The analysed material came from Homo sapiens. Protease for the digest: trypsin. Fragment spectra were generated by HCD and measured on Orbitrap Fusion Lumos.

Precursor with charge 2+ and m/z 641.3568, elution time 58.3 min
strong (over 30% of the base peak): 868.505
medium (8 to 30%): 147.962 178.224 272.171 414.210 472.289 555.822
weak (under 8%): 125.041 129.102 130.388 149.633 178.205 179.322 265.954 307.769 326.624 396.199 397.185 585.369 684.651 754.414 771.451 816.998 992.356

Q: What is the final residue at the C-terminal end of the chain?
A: R, arginine.

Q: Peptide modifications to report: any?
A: Yes; a diglycine remnant of ubiquitin on K3.

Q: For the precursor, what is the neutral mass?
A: 1280.699 Da, from (m/z − 1.00728) × 2.

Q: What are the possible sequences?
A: GNK[GG]PWISLPR
Assignment confidence: confident

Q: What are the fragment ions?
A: y2 = 272.171 | b3-H2O = 396.199 | b3-NH3 = 397.185 | b3 = 414.210 | y4 = 472.289 | y8 2+ = 555.822 | y5 = 585.369 | y6-NH3 = 754.414 | y6 = 771.451 | y7 = 868.505

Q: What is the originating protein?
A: Small ribosomal subunit protein eS4, X isoform (RPS4X, P62701), residues 231 to 240; the same sequence is also encoded elsewhere (other genes: 2).

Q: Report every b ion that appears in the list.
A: b3.